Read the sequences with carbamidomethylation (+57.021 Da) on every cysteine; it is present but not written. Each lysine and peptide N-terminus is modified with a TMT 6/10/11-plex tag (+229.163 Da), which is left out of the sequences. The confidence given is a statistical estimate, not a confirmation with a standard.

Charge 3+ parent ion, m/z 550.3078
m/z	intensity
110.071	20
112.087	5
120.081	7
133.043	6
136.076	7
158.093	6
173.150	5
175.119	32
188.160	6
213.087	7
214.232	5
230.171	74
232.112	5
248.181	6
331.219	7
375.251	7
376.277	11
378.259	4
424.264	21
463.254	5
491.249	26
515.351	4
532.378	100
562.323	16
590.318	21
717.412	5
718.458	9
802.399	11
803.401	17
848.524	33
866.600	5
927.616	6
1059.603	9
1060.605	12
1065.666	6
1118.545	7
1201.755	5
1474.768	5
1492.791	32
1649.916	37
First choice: TCVPDLSDKR (prob. 99%)
Modifications: only the fixed ones
Chemical formula: C64[13C]8H123N17[15N]2O22S
Calculated mass: 1647.9020 Da
Bond coverage: 6 of 9
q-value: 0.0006
Source protein: Diacylglycerol kinase alpha (DGKA, P23743)
Protein positions: 644-653
Protein's organism: Homo sapiens
Neutral mass: 1647.902 Da
Peak identities:
112.087: immonium R-17
133.043: immonium C(cam)
158.093: y1-17
175.119: y1
213.087: internal-PD
230.171: cleaved tag
331.219: b1
424.264: y5^2
463.254: a2
491.249: b2
515.351: y2-17
532.378: y2
562.323: a3
590.318: b3
717.412: y4-17
802.399: b5
1059.603: y7

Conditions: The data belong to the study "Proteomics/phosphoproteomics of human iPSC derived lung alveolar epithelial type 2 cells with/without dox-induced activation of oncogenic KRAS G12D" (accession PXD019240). The biological material was derived from Homo sapiens. The sample: strain: iPSC line with NKX2-1 GFP and SFTPC tdTomato reporters; material: iPSC-derived alveolar epithelial type 2 cells; genotype: doxycycline-inducible KRAS G12D in AAVS1; extract: whole proteome; tmt mix: doxycycline vs vehicle. For digestion, trypsin was used. The instrument was Q Exactive HF-X. Fragment peaks have been charge-reduced to 1+ wherever their charge could be determined.